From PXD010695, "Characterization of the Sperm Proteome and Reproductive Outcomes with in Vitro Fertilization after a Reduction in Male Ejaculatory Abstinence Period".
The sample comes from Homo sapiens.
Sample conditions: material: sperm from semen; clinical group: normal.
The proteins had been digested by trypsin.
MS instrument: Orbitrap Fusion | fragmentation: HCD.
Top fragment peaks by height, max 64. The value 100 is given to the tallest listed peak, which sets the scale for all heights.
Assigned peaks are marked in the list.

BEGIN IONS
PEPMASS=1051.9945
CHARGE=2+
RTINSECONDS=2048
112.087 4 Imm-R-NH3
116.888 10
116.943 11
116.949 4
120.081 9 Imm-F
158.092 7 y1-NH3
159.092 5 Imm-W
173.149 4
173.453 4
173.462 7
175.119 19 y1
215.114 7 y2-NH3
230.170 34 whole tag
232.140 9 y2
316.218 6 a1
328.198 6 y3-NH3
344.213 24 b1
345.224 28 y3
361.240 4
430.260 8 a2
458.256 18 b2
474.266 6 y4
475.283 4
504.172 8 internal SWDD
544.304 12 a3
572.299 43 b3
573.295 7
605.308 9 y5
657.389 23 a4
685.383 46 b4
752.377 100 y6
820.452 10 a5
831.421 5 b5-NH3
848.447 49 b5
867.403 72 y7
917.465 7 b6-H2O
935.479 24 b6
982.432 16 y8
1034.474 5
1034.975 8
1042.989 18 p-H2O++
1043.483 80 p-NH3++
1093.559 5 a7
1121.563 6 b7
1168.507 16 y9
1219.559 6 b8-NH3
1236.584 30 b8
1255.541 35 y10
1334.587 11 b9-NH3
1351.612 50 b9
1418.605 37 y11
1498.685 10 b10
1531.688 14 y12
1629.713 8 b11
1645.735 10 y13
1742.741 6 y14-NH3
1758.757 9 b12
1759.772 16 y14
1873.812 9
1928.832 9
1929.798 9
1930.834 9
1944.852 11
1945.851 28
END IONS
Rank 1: (+229.16)-NNNLYSWDDFMELGR (secure, 99%)
Molecular formula: C90[13C]4H136N23[15N]O29S | Calculated mass: 2101.9730 Da | Mass error: +0.7 ppm | Matched intensity: 87% | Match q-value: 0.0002 | Protein match: Long-chain-fatty-acid--CoA ligase ACSBG2 (ACSBG2, Q5FVE4) | Location: 191-205 | Organism: Homo sapiens | Neutral mass: 2101.974 Da | Residues the ladder does not order: none